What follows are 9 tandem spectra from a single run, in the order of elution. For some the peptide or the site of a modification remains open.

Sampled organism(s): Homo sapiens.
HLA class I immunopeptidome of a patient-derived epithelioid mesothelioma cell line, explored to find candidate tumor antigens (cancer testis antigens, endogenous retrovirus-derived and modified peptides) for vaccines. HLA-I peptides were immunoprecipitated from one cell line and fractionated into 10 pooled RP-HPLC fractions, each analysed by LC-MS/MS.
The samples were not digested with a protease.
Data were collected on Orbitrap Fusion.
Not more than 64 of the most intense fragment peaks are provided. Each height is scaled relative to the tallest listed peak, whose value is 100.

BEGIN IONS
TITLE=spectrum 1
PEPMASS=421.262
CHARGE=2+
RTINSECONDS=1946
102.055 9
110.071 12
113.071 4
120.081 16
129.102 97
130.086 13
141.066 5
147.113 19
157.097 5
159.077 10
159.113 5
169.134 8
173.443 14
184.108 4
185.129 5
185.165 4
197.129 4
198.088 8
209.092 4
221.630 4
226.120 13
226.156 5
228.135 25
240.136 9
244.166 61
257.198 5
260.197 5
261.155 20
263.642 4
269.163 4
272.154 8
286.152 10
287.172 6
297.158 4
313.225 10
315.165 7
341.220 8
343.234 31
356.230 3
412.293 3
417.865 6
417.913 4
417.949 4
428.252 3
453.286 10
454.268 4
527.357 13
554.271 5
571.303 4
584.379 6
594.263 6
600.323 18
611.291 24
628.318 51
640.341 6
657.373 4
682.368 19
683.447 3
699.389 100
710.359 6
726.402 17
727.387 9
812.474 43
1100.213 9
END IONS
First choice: KEGLIGPK (prob. 85%); or ASVLQPVK (prob. 10%)
Another sequence also explains some of the peaks.
Interpreted peaks under the best match:
| m/z | ion |
|---|---|
| 129.10 | y(1)-H2O |
| 244.17 | y(2) |
| 147.11 | y(1) |
| 130.09 | y(1)-NH3 |
| 527.36 | y(5) |
| 240.14 | b(2)-H2O |
| 102.06 | Imm-E |
| 315.17 | b(3) |
| 287.17 | a(3) |
| 584.38 | y(6) |
| 226.16 | y(2)-H2O |
| 297.16 | b(3)-H2O |
| 428.25 | b(4) |

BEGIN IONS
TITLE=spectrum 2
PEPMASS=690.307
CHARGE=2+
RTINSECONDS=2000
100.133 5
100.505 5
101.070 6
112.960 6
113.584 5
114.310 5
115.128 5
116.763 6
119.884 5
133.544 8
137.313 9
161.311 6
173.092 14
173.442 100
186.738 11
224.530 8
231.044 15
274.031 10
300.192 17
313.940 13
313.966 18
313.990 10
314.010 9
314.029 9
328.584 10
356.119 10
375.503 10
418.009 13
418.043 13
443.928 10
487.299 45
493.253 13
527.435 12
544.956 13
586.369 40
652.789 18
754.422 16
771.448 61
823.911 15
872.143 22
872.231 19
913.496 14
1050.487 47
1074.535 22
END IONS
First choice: unassigned

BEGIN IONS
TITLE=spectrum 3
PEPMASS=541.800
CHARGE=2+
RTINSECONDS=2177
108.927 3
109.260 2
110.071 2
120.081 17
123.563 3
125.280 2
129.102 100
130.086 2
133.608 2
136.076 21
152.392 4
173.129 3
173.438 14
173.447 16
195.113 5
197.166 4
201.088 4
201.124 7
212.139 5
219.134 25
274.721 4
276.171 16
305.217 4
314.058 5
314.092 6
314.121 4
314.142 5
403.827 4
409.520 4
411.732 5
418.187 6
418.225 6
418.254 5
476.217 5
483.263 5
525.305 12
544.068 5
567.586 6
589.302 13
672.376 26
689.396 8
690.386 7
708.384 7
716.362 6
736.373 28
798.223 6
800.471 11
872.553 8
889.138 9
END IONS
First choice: KM(+15.99)AEIFKTV (prob. 90%)
Interpreted peaks:
| m/z | ion |
|---|---|
| 736.37 | b(6) |
| 672.38 | b(6)-CH4SO |
| 219.13 | y(2) |
| 120.08 | Imm-F |
| 589.30 | b(5) |
| 525.31 | b(5)-CH4SO |
| 800.47 | b(7)-CH4SO |
| 201.12 | y(2)-H2O |
| 476.22 | b(4) |
| 483.26 | b(8)++ |
| 212.14 | b(2)-CH4SO |

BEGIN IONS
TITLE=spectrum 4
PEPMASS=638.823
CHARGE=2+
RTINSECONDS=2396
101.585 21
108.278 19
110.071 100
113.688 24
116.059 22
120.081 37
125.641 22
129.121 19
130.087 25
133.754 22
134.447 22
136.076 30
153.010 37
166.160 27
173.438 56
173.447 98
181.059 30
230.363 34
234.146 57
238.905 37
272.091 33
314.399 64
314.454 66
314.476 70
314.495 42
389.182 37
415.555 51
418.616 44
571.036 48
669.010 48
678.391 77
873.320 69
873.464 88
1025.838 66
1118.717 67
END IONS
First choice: unknown

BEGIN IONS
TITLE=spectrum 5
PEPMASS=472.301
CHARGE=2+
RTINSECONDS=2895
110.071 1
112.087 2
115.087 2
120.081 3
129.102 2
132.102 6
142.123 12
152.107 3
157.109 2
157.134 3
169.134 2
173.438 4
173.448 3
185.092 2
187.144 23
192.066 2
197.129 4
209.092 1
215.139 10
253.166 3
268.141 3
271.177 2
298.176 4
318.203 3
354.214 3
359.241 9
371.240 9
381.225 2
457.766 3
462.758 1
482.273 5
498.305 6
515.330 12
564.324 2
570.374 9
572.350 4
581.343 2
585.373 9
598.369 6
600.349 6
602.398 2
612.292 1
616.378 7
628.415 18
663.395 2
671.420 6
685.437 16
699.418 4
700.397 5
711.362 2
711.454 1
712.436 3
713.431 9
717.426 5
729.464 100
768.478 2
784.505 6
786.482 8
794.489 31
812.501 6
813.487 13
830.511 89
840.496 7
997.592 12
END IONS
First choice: ITTLRQVL (prob. 99%)
Interpreted peaks:
| m/z | ion |
|---|---|
| 729.46 | y(6) |
| 830.51 | y(7) |
| 794.49 | b(7)-H2O |
| 187.14 | a(2) |
| 628.42 | y(5) |
| 685.44 | a(6) |
| 813.49 | y(7)-NH3 |
| 515.33 | y(4) |
| 215.14 | b(2) |
| 713.43 | b(6) |
| 371.24 | internal TLR |
| 585.37 | b(5) |
| 812.50 | b(7) |
| 132.10 | y(1) |
| 784.51 | a(7) |
| 498.31 | y(4)-NH3 |
| 197.13 | b(2)-H2O |
| 298.18 | b(3)-H2O |
| 712.44 | y(6)-NH3 |
| 112.09 | Imm-R-NH3 |
| 711.45 | y(6)-H2O |

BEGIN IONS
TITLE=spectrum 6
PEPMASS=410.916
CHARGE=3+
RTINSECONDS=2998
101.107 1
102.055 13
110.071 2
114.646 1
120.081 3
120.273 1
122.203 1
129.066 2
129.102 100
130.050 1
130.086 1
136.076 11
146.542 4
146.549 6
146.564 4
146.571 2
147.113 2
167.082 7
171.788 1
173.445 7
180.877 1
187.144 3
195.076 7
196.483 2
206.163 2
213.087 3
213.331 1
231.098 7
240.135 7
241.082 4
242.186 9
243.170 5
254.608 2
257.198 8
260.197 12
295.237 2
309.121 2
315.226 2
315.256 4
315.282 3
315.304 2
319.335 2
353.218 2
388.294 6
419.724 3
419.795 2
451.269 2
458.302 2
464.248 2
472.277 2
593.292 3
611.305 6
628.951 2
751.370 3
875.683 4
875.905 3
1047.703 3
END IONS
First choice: no reliable match

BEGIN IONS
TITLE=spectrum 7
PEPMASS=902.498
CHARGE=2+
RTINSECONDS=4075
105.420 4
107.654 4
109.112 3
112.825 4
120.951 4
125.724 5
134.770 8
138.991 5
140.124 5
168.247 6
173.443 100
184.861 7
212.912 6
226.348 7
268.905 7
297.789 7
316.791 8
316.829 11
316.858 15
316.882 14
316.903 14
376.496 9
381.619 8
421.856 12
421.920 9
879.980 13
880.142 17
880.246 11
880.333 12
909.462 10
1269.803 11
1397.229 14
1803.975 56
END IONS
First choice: unknown

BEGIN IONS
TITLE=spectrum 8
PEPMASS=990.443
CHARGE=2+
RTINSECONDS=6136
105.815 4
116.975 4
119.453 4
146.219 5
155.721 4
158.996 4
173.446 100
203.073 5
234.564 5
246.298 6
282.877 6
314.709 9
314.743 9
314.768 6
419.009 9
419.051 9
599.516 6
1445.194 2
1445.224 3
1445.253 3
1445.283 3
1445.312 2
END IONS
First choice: no peptide assigned

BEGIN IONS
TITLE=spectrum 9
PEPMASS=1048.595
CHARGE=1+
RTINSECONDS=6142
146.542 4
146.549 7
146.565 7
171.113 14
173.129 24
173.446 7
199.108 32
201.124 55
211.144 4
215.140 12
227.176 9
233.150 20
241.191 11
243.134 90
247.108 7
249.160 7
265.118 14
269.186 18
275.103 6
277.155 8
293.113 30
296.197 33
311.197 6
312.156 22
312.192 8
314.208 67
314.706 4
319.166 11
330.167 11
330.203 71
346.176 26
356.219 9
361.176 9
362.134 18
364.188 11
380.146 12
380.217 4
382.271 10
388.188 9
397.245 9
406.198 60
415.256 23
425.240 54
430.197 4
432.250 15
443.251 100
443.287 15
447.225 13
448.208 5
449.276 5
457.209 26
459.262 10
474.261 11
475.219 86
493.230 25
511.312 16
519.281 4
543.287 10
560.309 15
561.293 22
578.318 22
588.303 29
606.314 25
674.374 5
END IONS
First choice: SIIEYLPTL (prob. 95%)
Interpreted peaks:
| m/z | ion |
|---|---|
| 443.25 | b(4) |
| 330.20 | y(3) |
| 314.21 | b(3) |
| 406.20 | internal IEY |
| 201.12 | b(2) |
| 425.24 | b(4)-H2O |
| 588.30 | b(5)-H2O |
| 606.31 | b(5) |
| 173.13 | a(2) |
| 415.26 | a(4) |
| 578.32 | a(5) |
| 233.15 | y(2) |
| 443.29 | y(4) |
| 215.14 | y(2)-H2O |
| 356.22 | internal IIE |
| 388.19 | internal IEY-H2O |
| 312.19 | y(3)-H2O |
| 519.28 | internal IIEY |